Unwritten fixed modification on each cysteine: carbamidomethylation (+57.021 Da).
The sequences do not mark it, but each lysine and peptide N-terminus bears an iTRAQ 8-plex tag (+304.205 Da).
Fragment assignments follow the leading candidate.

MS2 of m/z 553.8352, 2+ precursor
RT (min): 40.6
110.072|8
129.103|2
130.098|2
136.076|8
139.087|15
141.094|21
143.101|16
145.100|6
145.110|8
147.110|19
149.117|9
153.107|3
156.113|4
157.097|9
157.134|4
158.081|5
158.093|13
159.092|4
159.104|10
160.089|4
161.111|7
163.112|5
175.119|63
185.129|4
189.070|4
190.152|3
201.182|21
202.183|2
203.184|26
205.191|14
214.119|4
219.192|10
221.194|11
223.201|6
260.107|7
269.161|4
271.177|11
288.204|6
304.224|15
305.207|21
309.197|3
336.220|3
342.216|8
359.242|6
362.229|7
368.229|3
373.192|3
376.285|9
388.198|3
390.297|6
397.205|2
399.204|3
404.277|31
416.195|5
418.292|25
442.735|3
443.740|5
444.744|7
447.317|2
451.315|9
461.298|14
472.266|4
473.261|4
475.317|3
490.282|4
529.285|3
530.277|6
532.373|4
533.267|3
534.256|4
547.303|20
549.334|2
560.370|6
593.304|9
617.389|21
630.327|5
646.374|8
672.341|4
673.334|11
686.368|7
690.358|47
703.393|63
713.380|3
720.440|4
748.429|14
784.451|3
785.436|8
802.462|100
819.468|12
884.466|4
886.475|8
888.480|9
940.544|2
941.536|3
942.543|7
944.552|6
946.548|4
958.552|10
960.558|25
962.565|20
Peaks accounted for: 703.393 y7, 175.119 y1, 404.277 b1, 617.389 b4, 547.303 y5, 461.298 b2, 748.429 b5, 158.093 y1-NH3, 819.468 b6, 271.177 y2-NH3, 376.285 a1, 646.374 y6, 342.216 y3-NH3, 260.107 int GMA, 686.368 y7-NH3, 359.242 y3, 560.370 b3, 530.277 y5-NH3, 288.204 y2, 532.373 a3, 490.282 y4, 473.261 y4-NH3, 720.440 a5, 214.119 int GVG, 373.192 int GMAL
Putative peptide: VGVGMALR, firm, 99%
PTMs: only the fixed ones
Formula: C41[13C]7H87N14[15N]O12S
Intensity explained: 33%
Bonds covered: 7 of 7
Measured neutral mass: 1105.656 Da
Termini: one end was not made by the enzyme

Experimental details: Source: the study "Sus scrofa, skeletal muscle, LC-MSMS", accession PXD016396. This one is from Sus scrofa domesticus. The digestion used trypsin. Instrument and fragmentation method: Orbitrap Fusion, HCD.